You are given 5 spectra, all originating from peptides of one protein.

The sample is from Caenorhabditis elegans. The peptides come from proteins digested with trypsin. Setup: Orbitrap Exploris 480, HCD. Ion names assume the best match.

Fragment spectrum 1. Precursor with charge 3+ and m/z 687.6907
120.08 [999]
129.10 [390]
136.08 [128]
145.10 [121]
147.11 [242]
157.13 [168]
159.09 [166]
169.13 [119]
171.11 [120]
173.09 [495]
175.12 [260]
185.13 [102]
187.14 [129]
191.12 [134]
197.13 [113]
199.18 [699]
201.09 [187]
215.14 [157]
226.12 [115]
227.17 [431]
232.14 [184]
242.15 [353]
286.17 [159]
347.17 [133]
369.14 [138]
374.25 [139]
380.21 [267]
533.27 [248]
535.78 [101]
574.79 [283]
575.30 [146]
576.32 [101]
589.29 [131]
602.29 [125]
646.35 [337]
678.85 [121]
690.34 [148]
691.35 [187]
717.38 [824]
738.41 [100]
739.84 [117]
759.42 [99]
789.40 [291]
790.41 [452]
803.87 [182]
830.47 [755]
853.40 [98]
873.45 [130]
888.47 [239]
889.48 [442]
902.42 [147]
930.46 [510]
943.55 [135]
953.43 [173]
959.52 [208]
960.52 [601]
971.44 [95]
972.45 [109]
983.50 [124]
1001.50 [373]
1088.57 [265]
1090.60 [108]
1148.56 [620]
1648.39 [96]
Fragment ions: {"y1 +K": 147.11, "y5": 533.27, "y6 +L": 646.35, "y7 +A": 717.38, "y8 +L": 830.47, "y9 +L": 943.55, "y13 2+": 738.41, "b2 +EA": 201.09, "b9": 971.44, "y1-H2O": 129.10, "b4-H2O": 369.14, "b9-H2O": 953.43, "a2": 173.09, "internal FLL": 374.25, "imm(F)": 120.08, "b9 13C": 972.45}
Likeliest peptide: EAADAQKEQFLLALNNSAK
Probability correct: 99%

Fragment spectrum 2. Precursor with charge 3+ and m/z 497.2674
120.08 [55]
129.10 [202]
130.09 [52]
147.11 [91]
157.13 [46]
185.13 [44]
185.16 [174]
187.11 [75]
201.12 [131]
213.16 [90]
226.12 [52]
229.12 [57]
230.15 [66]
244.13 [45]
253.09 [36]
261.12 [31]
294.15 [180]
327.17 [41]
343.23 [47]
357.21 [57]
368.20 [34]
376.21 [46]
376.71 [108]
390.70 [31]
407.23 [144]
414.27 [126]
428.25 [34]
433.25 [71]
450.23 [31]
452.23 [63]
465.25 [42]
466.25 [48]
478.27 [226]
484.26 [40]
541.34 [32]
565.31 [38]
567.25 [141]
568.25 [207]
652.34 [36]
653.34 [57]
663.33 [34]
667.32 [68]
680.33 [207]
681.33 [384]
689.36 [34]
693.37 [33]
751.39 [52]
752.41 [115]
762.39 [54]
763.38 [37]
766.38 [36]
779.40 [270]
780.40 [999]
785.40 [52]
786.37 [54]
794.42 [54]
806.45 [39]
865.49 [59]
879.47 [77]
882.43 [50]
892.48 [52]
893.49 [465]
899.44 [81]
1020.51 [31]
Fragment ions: {"y1 +K": 147.11, "y2 +M[+15.9949]": 294.15, "y3 +I": 407.23, "y4 +A": 478.27, "y9": 1020.51, "b2 +ID": 229.12, "b3 +K": 357.21, "b5 +LA": 541.34, "b7 +ED": 785.40, "b8 +N": 899.44, "b8 2+": 450.23, "y1-H2O": 129.10, "y1-NH3": 130.09, "y2-CH4SO": 230.15, "y3-CH4SO": 343.23, "y4-CH4SO": 414.27, "y12-NH3 2+": 680.33, "b6-NH3": 653.34, "b6-NH3 2+": 327.17, "b8-NH3": 882.43, "a2": 201.12, "internal DKLA": 428.25}
Likeliest peptide: IDKLAEDNLAIM[+15.9949]K
Probability correct: 99%

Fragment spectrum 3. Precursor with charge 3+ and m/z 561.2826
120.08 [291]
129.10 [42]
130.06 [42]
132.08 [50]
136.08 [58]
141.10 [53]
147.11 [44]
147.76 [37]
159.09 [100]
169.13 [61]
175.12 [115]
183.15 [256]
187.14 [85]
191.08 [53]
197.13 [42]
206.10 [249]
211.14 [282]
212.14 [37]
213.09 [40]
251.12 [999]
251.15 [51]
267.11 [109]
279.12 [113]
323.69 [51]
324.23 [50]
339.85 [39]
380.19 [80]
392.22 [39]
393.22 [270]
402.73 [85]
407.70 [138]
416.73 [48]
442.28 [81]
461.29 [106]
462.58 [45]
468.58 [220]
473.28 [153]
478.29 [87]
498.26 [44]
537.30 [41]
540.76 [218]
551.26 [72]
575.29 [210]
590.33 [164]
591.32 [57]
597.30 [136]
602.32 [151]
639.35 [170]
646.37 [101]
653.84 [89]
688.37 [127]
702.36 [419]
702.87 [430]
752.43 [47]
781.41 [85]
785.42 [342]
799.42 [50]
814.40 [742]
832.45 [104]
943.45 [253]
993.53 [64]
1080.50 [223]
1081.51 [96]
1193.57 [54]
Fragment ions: {"y1 +R": 175.12, "y4 +GLQ": 473.28, "y5 +E": 602.32, "y7 +PD": 814.40, "y7 2+": 407.70, "y8 +E": 943.45, "y10 +IH": 1193.57, "y10 2+": 597.30, "y11 2+ +L": 653.84, "y12 2+ +P": 702.36, "y12 3+": 468.58, "b2 +MF": 279.12, "b9": 1080.50, "b9 2+": 540.76, "a2": 251.12, "internal PL-CO": 183.15, "internal PL": 211.14, "internal PD": 213.09, "internal IH": 251.15, "internal HE": 267.11, "internal PLI": 324.23, "internal IHE": 380.19, "internal PLIH": 461.29, "imm(F)": 120.08, "y12 2+ 13C": 702.87}
Likeliest peptide: MFPLIHEPDEGLQR
Probability correct: 99%

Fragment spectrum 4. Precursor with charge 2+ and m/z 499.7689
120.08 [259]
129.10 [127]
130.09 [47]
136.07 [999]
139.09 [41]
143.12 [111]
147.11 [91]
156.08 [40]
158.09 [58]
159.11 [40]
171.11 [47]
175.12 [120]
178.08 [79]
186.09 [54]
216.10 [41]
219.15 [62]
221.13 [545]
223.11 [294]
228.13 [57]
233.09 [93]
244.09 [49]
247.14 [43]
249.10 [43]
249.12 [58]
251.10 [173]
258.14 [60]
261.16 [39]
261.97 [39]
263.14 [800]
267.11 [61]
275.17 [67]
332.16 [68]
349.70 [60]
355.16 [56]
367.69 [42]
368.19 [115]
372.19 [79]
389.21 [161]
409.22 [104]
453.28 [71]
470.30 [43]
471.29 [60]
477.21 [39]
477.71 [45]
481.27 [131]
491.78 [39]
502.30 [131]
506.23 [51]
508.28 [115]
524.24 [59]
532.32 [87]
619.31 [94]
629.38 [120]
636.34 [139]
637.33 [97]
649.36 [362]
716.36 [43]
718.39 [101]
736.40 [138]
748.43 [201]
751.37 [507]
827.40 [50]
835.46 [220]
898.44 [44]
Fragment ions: {"y1 +K": 147.11, "y2 +Q": 275.17, "y3 +N": 389.21, "y4 +L": 502.30, "y5 +F": 649.36, "y6 +V": 748.43, "y7 +S": 835.46, "b2 +YS": 251.10, "y1-H2O": 129.10, "y1-NH3": 130.09, "y2-NH3": 258.14, "y3-NH3": 372.19, "b2-H2O": 233.09, "b3-H2O": 332.16, "a2": 223.11, "imm(F)": 120.08, "imm(Y)": 136.07}
Likeliest peptide: YSVFLNQK
Probability correct: 99%

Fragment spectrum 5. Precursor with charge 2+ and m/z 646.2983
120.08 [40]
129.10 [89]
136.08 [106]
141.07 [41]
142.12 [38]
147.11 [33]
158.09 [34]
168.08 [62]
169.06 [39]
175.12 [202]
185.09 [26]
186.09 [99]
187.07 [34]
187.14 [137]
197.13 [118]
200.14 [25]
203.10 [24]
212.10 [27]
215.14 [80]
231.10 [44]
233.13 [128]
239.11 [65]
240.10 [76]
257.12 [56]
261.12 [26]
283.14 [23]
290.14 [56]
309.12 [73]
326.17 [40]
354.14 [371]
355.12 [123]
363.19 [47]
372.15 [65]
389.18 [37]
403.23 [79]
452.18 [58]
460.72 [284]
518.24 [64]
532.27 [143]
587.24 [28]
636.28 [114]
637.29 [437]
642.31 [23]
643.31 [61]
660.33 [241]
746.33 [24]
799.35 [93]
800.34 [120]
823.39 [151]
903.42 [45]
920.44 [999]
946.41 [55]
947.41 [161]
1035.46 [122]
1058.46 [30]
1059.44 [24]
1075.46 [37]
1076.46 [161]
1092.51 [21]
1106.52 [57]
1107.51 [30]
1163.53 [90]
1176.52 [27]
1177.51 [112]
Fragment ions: {"y1 +R": 175.12, "y2 +D": 290.14, "y3 +I": 403.23, "y4 +E": 532.27, "y5 +Q": 660.33, "y6 +Y": 823.39, "y7 +P": 920.44, "y7 2+": 460.72, "y8 +D": 1035.46, "y8 2+": 518.24, "y10 +GA": 1163.53, "b2 +QG": 186.09, "b3 +A": 257.12, "b4 +D": 372.15, "y5-H2O": 642.31, "y5-NH3": 643.31, "y7-NH3": 903.42, "b2-H2O": 168.08, "b2-NH3": 169.06, "b3-H2O": 239.11, "b3-NH3": 240.10, "b4-H2O": 354.14, "b4-NH3": 355.12, "a2": 158.09, "p-H2O 2+": 637.29, "internal AD": 187.07, "internal PY-CO": 233.13, "internal PY": 261.12, "internal PYQ": 389.18, "internal PYQEID": 746.33, "imm(Y)": 136.08}
Likeliest peptide: QGADPYQEIDR
Probability correct: 99%

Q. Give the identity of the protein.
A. Conserved oligomeric Golgi complex subunit 4 (cogc-4, Q95XZ0).

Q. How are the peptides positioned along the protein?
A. MFPLIHEPDEGLQR (231-244), YSVFLNQK (245-252), IDKLAEDNLAIMK (253-265), EAADAQKEQFLLALNNSAK (552-570), QGADPYQEIDR (635-645).

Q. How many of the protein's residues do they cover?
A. Coverage 8% (65/801 residues).